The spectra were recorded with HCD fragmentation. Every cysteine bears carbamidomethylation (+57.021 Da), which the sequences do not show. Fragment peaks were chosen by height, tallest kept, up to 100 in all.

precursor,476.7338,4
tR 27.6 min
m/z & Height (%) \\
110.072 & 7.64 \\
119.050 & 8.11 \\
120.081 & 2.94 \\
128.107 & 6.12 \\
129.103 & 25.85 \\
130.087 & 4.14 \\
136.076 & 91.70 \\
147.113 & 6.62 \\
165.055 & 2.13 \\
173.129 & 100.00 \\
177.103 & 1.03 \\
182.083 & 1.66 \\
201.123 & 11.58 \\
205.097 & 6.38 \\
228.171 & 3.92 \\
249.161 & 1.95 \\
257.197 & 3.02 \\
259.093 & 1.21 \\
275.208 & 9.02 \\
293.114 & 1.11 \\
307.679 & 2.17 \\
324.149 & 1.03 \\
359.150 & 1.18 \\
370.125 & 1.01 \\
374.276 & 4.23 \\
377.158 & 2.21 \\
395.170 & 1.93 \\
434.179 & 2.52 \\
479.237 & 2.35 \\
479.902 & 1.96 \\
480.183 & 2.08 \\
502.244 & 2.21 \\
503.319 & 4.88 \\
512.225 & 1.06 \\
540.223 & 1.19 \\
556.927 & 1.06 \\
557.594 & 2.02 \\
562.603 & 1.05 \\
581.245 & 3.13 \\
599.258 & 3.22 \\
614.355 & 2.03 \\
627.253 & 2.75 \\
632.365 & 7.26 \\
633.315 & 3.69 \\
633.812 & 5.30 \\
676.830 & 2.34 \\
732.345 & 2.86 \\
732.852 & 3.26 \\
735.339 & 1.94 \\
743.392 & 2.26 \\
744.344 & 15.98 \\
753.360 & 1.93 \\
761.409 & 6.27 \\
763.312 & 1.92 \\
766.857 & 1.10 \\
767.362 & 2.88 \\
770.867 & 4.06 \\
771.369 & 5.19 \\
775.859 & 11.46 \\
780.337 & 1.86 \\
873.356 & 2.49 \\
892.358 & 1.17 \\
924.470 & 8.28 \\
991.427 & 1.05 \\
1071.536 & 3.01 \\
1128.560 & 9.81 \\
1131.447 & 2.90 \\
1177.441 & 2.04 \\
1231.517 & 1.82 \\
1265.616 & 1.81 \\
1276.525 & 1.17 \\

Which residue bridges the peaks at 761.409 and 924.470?
Between the peaks lies a gap of 163.061, matching tyrosine (Y), for which the residue mass is 163.063.

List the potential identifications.
  SLYSTSHGFYEEEVKK | almost certain, 99%

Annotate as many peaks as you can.
173.129 = a2, 136.076 = imm Y, 129.103 = y1-H2O, 201.123 = b2, 1128.560 = y9, 275.208 = y2, 924.470 = y7, 110.072 = imm H, 632.365 = y5, 147.113 = y1, 205.097 = internal-GF, 761.409 = y6, 633.812 = y10(2+) 13C, 771.369 = y13(2+) 13C, 503.319 = y4, 374.276 = y3, 130.087 = y1-NH3, 770.867 = y13(2+), 228.171 = internal-VK, 633.315 = y10(2+), 257.197 = y2-H2O, 1071.536 = y8, 120.081 = imm F, 676.830 = y11(2+), 743.392 = y6-H2O, 307.679 = y5-H2O(2+), 614.355 = y5-H2O, 1265.616 = y10, 259.093 = internal-EE, 293.114 = internal-YE, 177.103 = internal-GF-CO